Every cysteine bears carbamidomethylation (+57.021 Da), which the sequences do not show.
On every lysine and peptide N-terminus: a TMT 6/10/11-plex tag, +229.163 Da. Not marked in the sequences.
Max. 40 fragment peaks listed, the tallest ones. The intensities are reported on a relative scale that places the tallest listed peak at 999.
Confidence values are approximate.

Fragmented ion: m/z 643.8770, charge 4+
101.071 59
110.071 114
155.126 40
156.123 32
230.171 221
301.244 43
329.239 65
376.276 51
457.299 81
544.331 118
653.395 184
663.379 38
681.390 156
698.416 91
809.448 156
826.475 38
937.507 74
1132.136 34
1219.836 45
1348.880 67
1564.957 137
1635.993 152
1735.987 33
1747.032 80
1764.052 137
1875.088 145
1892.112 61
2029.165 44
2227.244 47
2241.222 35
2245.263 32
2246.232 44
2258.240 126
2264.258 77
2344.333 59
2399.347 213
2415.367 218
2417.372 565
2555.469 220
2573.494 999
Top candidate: VQSHQQASEEKKEK (secure, 99%)
Mods: only the fixed ones
Formula: C100[13C]16H194N26[15N]4O34
Mass error: -0.1 ppm
Share of listed intensity explained: 44%
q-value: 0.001
Observed mass: 2571.479 Da
Fragment annotation:
101.071 59 imm. Q
110.071 114 imm. H
155.126 40 ?
156.123 32 ?
230.171 221 tag ion
301.244 43 a1
329.239 65 b1
376.276 51 y1
457.299 81 b2
544.331 118 b3
653.395 184 a4
663.379 38 b4-H2O
681.390 156 b4
698.416 91 ?
809.448 156 b5
826.475 38 ?
937.507 74 b6
1132.136 34 ?
1219.836 45 y4
1348.880 67 y5
1564.957 137 y7
1635.993 152 y8
1735.987 33 ?
1747.032 80 y9-NH3
1764.052 137 y9
1875.088 145 y10-NH3
1892.112 61 y10
2029.165 44 y11
2227.244 47 y13-NH3
2241.222 35 ?
2245.263 32 ?
2246.232 44 ?
2258.240 126 ?
2264.258 77 ?
2344.333 59 ?
2399.347 213 ?
2415.367 218 ?
2417.372 565 ?
2555.469 220 ?
2573.494 999 ?

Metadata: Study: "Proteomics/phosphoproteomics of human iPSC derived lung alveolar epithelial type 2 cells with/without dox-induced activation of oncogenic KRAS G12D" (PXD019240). organism=Homo sapiens. Cleavage enzyme: trypsin. Instrument used: Q Exactive HF-X. Charge deconvolution was applied to those fragments whose charge was readable.